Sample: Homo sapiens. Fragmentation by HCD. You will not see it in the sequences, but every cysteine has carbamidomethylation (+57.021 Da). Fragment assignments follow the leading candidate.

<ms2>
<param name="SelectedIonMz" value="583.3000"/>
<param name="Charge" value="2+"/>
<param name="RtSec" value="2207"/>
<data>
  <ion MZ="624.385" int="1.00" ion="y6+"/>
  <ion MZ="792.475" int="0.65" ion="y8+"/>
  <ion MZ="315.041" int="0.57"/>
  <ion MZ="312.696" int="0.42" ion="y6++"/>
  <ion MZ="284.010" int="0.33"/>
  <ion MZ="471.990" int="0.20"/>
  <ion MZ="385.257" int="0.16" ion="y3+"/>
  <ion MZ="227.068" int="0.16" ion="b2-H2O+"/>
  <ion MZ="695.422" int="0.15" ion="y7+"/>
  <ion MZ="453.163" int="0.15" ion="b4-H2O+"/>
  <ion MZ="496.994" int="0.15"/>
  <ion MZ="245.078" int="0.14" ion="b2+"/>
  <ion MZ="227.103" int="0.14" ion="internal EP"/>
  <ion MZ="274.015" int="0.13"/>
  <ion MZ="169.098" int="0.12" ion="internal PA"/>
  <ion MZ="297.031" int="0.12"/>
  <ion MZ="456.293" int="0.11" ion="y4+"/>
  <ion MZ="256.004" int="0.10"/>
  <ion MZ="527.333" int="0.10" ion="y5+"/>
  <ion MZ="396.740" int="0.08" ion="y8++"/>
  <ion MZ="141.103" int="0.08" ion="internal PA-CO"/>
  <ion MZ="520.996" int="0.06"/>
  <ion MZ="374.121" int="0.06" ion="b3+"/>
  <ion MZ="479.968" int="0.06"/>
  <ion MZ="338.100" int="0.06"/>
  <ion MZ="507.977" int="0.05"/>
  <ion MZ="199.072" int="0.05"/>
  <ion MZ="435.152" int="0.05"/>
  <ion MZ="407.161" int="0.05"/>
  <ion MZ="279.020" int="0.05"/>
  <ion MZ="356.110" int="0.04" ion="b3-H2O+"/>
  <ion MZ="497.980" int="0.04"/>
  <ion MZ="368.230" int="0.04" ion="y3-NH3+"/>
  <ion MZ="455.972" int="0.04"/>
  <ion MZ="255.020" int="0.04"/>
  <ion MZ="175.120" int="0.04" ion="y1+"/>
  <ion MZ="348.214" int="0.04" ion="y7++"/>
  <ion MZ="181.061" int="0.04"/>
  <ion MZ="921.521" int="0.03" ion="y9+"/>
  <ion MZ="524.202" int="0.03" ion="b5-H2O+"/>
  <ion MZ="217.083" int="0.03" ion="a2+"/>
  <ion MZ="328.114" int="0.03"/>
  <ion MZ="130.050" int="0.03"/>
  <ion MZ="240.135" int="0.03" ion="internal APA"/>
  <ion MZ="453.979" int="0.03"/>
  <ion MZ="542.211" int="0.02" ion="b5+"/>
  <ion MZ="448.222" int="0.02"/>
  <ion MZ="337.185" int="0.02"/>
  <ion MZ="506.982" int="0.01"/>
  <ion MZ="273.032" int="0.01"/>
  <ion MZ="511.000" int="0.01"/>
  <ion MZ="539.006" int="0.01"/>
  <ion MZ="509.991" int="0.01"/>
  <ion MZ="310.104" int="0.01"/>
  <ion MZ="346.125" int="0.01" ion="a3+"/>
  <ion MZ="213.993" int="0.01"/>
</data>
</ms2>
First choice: EDEPAPAAPLR - firm, 99%
Elemental formula: C50H80N14O18 | Monoisotopic mass: 1164.5775 Da | Mass error: +6.8 ppm | Intensity explained: 62% | Backbone bonds with an ion: 8 of 10 | Organism: Homo sapiens | Observed mass: 1164.585 Da | Order not shown by the fragments: E1-D2, P9-L10